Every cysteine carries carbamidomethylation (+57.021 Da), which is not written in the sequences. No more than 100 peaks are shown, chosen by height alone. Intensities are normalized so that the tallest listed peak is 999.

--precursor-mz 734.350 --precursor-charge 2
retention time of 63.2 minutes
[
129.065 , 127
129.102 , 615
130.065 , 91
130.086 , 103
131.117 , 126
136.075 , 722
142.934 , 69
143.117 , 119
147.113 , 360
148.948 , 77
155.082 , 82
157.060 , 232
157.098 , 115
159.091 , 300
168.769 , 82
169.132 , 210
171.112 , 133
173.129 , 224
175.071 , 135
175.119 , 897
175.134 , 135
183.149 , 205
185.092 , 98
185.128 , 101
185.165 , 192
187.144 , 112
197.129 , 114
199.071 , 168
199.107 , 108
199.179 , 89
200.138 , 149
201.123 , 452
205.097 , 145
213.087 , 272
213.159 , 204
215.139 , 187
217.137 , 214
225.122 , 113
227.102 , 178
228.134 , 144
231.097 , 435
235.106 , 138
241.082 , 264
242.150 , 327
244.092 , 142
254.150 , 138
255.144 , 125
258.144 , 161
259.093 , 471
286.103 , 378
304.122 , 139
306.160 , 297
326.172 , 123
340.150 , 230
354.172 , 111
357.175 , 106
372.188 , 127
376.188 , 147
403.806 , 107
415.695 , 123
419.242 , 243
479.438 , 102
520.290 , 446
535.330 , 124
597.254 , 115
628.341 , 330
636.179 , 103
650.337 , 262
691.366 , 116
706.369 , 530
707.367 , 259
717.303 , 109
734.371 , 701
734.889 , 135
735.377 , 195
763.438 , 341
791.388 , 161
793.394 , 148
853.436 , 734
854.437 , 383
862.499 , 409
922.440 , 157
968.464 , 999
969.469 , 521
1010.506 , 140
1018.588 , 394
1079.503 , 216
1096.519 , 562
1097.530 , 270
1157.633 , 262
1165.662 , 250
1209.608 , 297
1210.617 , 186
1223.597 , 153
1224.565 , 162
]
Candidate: EELQDFWTIMR (high, 99%)
Modifications: none
Molecular formula: C66H98N16O20S
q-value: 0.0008
Precursor neutral mass: 1466.685 Da
Order not shown by the fragments: none
Assignments: W immonium 159.091; y1 175.119; a2 231.097; b2-18 241.082; b2 259.093; y2 306.160; LQD internal 357.175; y3 419.242; y4 520.290; b5-18 597.254; y5 706.369; y5+i 707.367; y6 853.436; y6+i 854.437; y7 968.464; y7+i 969.469; y8-17 1079.503; y8 1096.519; y8+i 1097.530; y9 1209.608; y9+i 1210.617

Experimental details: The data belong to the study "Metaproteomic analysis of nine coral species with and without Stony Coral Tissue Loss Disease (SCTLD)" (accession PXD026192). Sample conditions: organism: Dichocoenia stokesii; material: coral nubbin (tissue with skeleton). The digesting enzyme was trypsin. Instrument: Orbitrap Fusion Lumos.